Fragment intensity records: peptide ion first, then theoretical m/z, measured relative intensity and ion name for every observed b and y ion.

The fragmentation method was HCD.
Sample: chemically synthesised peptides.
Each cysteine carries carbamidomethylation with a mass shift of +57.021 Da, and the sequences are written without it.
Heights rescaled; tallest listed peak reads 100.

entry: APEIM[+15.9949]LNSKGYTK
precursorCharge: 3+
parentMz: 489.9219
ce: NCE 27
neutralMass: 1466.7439
Mz: [147.113, 169.097, 248.160, 298.140, 399.211, 411.224, 455.753, 468.245, 500.760, 529.271, 558.259, 585.813, 650.334, 661.326, 671.343, 683.372, 698.861, 797.415, 910.499, 1057.535]
intensity: [21, 23, 19, 7, 14, 16, 7, 63, 5, 23, 23, 23, 30, 5, 14, 5, 100, 42, 21, 9]
assignment: ["y1", "b2", "y2", "b3", "y7^2", "y3", "y8^2", "y4", "b9^2", "y9^2", "b5", "y10^2", "y11^2", "b12^2", "b6", "y6", "y12^2", "y7", "y8", "y9"]

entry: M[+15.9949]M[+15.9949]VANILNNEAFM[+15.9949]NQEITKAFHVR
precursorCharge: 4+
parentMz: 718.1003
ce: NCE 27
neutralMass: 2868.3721
Mz: [175.119, 295.078, 394.146, 411.246, 465.184, 546.280, 558.315, 569.959, 579.227, 629.352, 650.988, 671.865, 689.002, 692.311, 745.383, 757.447, 805.395, 818.917, 854.435, 858.494, 918.957, 919.438, 975.978, 1033.000, 1033.480, 1089.542]
intensity: [5, 9, 7, 6, 6, 9, 6, 5, 31, 10, 2, 16, 5, 100, 34, 2, 19, 70, 91, 8, 22, 35, 22, 45, 56, 3]
assignment: ["y1", "b2", "b3", "y3", "b4", "y13^3", "y4", "y14^3", "b5", "y5", "y16^3", "y11^2", "y17^3", "b6", "y12^2", "y6", "b7", "y13^2", "y14^2", "y7", "y15^2", "b8", "y16^2", "y17^2", "b9", "y18^2"]

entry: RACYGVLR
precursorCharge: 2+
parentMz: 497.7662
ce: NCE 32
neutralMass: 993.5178
Mz: [175.119, 288.203, 551.240, 607.356, 608.261, 707.329, 767.387, 820.413, 838.424]
intensity: [100, 6, 6, 10, 27, 53, 21, 39, 48]
assignment: ["y1", "y2", "b4", "y5", "b5", "b6", "y6", "b7", "y7"]

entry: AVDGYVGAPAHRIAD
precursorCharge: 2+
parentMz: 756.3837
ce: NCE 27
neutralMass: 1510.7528
Mz: [171.113, 286.140, 343.161, 390.212, 474.267, 503.775, 506.225, 597.804, 605.293, 613.817, 654.346, 671.331, 689.865, 733.352, 779.416, 850.453, 907.474, 1006.543, 1341.655]
intensity: [9, 7, 11, 8, 11, 6, 35, 11, 15, 29, 14, 26, 21, 12, 82, 16, 100, 47, 11]
assignment: ["b2", "b3", "b4", "y7^2", "y4", "y10^2", "b5", "b12^2", "b6", "y12^2", "b13^2", "y13^2", "b14^2", "b8", "y7", "y8", "y9", "y10", "y13"]

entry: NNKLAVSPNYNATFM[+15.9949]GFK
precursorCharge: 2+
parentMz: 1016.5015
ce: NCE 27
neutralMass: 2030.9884
Mz: [147.113, 229.093, 351.203, 357.188, 470.272, 498.238, 541.309, 640.378, 645.307, 727.410, 746.354, 817.391, 902.459, 931.434, 959.480, 1094.498, 1208.541, 1215.612, 1305.593, 1392.625, 1491.694, 1562.731, 1675.815]
intensity: [4, 21, 7, 31, 59, 8, 55, 78, 12, 39, 12, 9, 19, 12, 3, 4, 6, 3, 78, 100, 37, 42, 21]
assignment: ["y1", "b2", "y3", "b3", "b4", "y4", "b5", "b6", "y5", "b7", "y6", "y7", "y16^2", "y8", "y17^2", "y9", "y10", "b11", "y11", "y12", "y13", "y14", "y15"]

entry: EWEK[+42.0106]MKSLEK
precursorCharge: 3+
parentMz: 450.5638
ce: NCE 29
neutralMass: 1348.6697
Mz: [147.113, 276.155, 302.687, 316.129, 368.207, 389.239, 453.260, 476.271, 517.781, 604.366, 610.821, 735.407]
intensity: [29, 10, 8, 1, 22, 7, 100, 26, 77, 17, 10, 17]
assignment: ["y1", "y2", "y5^2", "b2", "y6^2", "y3", "y7^2", "y4", "y8^2", "y5", "y9^2", "y6"]